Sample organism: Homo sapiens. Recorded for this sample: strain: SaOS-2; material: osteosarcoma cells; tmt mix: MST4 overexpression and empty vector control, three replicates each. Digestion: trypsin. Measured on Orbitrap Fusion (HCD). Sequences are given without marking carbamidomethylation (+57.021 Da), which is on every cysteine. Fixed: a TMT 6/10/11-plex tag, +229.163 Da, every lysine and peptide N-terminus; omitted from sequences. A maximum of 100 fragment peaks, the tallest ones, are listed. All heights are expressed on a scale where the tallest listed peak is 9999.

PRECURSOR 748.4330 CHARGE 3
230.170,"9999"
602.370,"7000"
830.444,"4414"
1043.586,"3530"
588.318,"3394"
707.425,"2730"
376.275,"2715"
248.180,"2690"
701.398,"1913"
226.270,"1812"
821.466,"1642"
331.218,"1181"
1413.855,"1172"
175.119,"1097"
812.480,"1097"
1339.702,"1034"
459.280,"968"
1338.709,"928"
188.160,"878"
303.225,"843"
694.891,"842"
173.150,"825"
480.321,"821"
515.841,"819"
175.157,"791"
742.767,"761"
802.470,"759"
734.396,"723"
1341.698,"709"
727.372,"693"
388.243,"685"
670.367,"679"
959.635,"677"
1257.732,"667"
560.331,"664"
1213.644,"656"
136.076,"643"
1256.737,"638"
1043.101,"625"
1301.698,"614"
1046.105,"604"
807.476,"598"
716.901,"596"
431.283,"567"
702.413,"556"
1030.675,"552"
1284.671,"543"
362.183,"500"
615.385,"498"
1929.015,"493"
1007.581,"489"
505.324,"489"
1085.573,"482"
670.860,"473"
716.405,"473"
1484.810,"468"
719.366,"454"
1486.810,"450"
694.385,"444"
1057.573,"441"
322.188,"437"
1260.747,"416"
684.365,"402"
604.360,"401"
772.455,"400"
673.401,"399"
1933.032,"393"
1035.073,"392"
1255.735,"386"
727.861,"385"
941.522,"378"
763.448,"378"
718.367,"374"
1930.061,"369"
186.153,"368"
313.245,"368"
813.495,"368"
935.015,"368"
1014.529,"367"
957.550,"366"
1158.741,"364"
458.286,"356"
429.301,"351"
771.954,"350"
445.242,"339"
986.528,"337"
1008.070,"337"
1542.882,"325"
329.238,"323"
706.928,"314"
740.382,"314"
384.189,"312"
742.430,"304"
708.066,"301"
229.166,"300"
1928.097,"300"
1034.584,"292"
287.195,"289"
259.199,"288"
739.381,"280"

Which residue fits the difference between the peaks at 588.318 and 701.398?
For a gap of 113.080, the match is leucine or isoleucine (L/I), with residue mass 113.084.

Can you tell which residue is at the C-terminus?
Lysine (K)

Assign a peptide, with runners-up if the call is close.
- TGAEIEPSAQAKPEK, 99%

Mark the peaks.
376.275 [y1] | 505.324 [y2] | 602.370 [y3] | 959.635 [y4] | 480.321 [y4++] | 1030.675 [y5] | 515.841 [y5++] | 1158.741 [y6] | 615.385 [y7++] | 1413.855 [y9] | 707.425 [y9++] | 1542.882 [y10] | 771.954 [y10++] | 331.218 [b1] | 388.243 [b2] | 459.280 [b3] | 588.318 [b4] | 701.398 [b5] | 830.444 [b6] | 1014.529 [b8] | 1085.573 [b9] | 1213.644 [b10] | 1284.671 [b11] | 821.466 [b12++] | 763.448 [y10-NH3++] | 303.225 [a1] | 431.283 [a3] | 1057.573 [a9] | 742.430 [p-H2O+++] | 742.767 [p-NH3+++] | 384.189 [int PSAQ] | 429.301 [int AK] | 230.170 [cleaved tag] | 772.455 [y10++ 13C]

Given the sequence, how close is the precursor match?
Taking 748.4332 as the calculated m/z, the error equals -0.3 ppm.